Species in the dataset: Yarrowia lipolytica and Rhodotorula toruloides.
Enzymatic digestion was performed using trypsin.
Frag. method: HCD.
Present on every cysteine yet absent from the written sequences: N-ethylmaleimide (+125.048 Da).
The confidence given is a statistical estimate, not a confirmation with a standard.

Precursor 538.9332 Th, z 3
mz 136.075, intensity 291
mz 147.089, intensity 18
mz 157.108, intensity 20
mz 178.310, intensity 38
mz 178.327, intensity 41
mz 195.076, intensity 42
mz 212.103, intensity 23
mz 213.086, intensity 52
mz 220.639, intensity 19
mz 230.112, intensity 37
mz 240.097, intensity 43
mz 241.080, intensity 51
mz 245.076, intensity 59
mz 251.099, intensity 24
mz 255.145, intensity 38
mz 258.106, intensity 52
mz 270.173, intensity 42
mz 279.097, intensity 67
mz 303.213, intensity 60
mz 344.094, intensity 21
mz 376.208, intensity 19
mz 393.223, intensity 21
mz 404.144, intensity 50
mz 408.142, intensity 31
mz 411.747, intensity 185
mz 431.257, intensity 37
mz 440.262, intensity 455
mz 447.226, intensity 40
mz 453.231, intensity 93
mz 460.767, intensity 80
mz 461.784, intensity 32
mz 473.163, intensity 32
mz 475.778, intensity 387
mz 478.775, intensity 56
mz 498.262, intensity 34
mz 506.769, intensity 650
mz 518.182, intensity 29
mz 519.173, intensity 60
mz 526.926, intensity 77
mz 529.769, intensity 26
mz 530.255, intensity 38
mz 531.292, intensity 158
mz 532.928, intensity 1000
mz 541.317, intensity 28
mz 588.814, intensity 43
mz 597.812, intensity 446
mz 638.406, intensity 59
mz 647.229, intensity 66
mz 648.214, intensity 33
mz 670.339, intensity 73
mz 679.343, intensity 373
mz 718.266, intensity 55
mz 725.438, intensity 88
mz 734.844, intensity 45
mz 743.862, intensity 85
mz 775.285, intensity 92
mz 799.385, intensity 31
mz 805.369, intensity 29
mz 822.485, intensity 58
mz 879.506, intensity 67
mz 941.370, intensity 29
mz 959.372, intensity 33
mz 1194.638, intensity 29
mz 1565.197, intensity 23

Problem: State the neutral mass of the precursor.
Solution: 1613.778 Da, calculated as (m/z − 1.00728) × 3.

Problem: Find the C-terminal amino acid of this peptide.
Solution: That is lysine (K).

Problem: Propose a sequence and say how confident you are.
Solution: QEYDEAGPSVVHRK, 99%

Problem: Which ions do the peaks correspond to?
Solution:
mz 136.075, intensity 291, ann Y immonium
mz 147.089, intensity 18, ann ?
mz 157.108, intensity 20, ann ?
mz 178.310, intensity 38, ann ?
mz 178.327, intensity 41, ann ?
mz 195.076, intensity 42, ann ?
mz 212.103, intensity 23, ann ?
mz 213.086, intensity 52, ann ?
mz 220.639, intensity 19, ann y3++
mz 230.112, intensity 37, ann a2
mz 240.097, intensity 43, ann b2-H2O
mz 241.080, intensity 51, ann b2-NH3
mz 245.076, intensity 59, ann internal-DE
mz 251.099, intensity 24, ann internal-YD-CO
mz 255.145, intensity 38, ann ?
mz 258.106, intensity 52, ann b2
mz 270.173, intensity 42, ann y4++
mz 279.097, intensity 67, ann internal-YD
mz 303.213, intensity 60, ann y2
mz 344.094, intensity 21, ann ?
mz 376.208, intensity 19, ann ?
mz 393.223, intensity 21, ann ?
mz 404.144, intensity 50, ann b3-NH3
mz 408.142, intensity 31, ann ?
mz 411.747, intensity 185, ann y7++
mz 431.257, intensity 37, ann y8-H2O++
mz 440.262, intensity 455, ann y8++
mz 447.226, intensity 40, ann ?
mz 453.231, intensity 93, ann y12+++
mz 460.767, intensity 80, ann ?
mz 461.784, intensity 32, ann ?
mz 473.163, intensity 32, ann ?
mz 475.778, intensity 387, ann y9++
mz 478.775, intensity 56, ann ?
mz 498.262, intensity 34, ann ?
mz 506.769, intensity 650, ann ?
mz 518.182, intensity 29, ann b4-H2O
mz 519.173, intensity 60, ann b4-NH3
mz 526.926, intensity 77, ann ?
mz 529.769, intensity 26, ann ?
mz 530.255, intensity 38, ann ?
mz 531.292, intensity 158, ann y10-H2O++
mz 532.928, intensity 1000, ann precursor-H2O+++
mz 541.317, intensity 28, ann ?
mz 588.814, intensity 43, ann y11-H2O++
mz 597.812, intensity 446, ann y11++
mz 638.406, intensity 59, ann y5
mz 647.229, intensity 66, ann b5-H2O
mz 648.214, intensity 33, ann b5-NH3
mz 670.339, intensity 73, ann y12-H2O++
mz 679.343, intensity 373, ann y12++
mz 718.266, intensity 55, ann b6-H2O
mz 725.438, intensity 88, ann y6
mz 734.844, intensity 45, ann b13++
mz 743.862, intensity 85, ann y13++
mz 775.285, intensity 92, ann b7-H2O
mz 799.385, intensity 31, ann ?
mz 805.369, intensity 29, ann ?
mz 822.485, intensity 58, ann y7
mz 879.506, intensity 67, ann y8
mz 941.370, intensity 29, ann ?
mz 959.372, intensity 33, ann b9-H2O
mz 1194.638, intensity 29, ann ?
mz 1565.197, intensity 23, ann ?